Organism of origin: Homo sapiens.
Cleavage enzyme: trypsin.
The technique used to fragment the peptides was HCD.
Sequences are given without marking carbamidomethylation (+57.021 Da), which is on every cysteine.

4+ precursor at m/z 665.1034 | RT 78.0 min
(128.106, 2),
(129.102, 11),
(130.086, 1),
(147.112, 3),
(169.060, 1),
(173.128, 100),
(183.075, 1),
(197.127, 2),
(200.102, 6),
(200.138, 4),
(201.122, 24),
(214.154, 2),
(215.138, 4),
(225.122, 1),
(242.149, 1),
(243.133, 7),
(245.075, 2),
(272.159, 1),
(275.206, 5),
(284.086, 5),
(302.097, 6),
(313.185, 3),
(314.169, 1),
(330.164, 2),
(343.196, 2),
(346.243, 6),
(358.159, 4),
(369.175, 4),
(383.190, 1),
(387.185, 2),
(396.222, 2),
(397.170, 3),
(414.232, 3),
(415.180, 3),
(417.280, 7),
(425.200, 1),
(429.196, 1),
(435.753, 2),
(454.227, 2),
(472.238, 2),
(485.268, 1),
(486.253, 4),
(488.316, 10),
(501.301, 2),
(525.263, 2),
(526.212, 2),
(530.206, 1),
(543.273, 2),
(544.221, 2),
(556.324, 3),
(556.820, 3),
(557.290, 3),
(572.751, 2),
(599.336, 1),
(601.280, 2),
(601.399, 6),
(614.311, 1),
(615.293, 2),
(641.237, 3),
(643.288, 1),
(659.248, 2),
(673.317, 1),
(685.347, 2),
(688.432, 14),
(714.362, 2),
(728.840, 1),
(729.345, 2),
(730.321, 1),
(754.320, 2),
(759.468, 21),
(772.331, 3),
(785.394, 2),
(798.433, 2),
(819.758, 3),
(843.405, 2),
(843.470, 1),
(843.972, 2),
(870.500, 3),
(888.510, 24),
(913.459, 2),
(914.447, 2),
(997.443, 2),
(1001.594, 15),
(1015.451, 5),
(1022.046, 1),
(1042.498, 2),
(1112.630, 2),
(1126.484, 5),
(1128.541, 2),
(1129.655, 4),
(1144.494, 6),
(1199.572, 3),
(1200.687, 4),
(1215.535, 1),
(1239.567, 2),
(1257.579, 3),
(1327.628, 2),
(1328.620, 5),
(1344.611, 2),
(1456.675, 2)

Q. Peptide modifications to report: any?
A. Yes. Modification entry: deamidation on Q12.

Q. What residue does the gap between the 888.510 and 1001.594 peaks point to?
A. The gap is 113.084, which matches leucine or isoleucine (L/I), residue mass 113.084.

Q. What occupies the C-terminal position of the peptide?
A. Lysine (K).

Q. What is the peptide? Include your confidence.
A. SLEGDLEDLKDQ[Deamidated]IAQLEASLAAAKK
How sure: confident

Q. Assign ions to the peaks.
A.
y1: 147.112
y2: 275.206
y3: 346.243
y4: 417.280
y5: 488.316
y6: 601.399
y7: 688.432
y8: 759.468
y9: 888.510
y10: 1001.594
y10 2+: 501.301
y11: 1129.655
y12: 1200.687
y16 2+: 843.470
y19 2+: 1022.046
y23 3+: 819.758
b2: 201.122
b3: 330.164
b4: 387.185
b6: 615.293
b12: 1344.611
b13 2+: 729.345
y1-H2O: 129.102
y1-NH3: 130.086
y9-H2O: 870.500
y9-H2O 2+: 435.753
y11-NH3: 1112.630
y11-H2O 2+: 556.324
y11-NH3 2+: 556.820
b4-H2O: 369.175
a2: 173.128
int(AQ): 200.102
int(AK): 200.138
int(QL-CO): 214.154
int(LE-CO): 215.138
int(LE-H2O): 225.122
int(QL): 242.149
int(LE): 243.133
int(ED): 245.075
int(ASL): 272.159
int(EGD-H2O): 284.086
int(EGD): 302.097
int(IAQ): 313.185
int(Q[Deamidated]IA): 314.169
int(ASLA): 343.196
int(DLE): 358.159
int(LEGD): 415.180
int(DQ[Deamidated]IA): 429.196
int(DLKD): 472.238
int(EDLK): 486.253
y16 2+ isotope: 843.972

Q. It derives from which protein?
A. Lamin-B1 (LMNB1, P20700), residues 158 to 182.

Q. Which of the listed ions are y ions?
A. y1, y2, y3, y4, y5, y6, y7, y8, y9, y10, y11, y12, y16, y19 and y23.

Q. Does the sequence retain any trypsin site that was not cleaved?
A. Count: 2. Location: after K10 and K24.

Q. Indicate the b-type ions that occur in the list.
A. b2, b3, b4, b6, b12 and b13.